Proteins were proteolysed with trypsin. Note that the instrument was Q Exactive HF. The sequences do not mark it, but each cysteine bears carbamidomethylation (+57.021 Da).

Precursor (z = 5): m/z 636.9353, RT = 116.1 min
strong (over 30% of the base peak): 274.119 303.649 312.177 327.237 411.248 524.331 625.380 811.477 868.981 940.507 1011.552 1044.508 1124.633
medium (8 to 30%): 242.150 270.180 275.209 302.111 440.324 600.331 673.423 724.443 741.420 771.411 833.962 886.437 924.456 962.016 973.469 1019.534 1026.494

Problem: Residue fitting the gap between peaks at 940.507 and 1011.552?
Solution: Between the peaks lies a gap of 71.045, matching alanine (A), for which the residue mass is 71.037.

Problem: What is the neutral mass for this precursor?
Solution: The value is 3179.640 Da, the product of (m/z − 1.00728) and 5.

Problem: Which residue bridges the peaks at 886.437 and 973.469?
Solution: The step is 87.032; serine (S) has residue mass 87.032 and matches it.

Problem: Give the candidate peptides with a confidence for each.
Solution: KVVICGGGDSAVDWANALDKIAESVTLVHR (99%)

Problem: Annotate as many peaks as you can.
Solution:
  242.150 y6 3+
  274.119 internal-IC
  302.111 internal-DW
  312.177 y2
  327.237 b3
  411.248 y3
  440.324 b4
  524.331 y4
  625.380 y5
  724.443 y6
  771.411 b8
  811.477 y7
  868.981 y16 2+
  886.437 b9
  940.507 y8
  962.016 y17 2+
  973.469 b10
  1011.552 y9
  1019.534 y18 2+
  1026.494 b11-H2O
  1044.508 b11
  1124.633 y10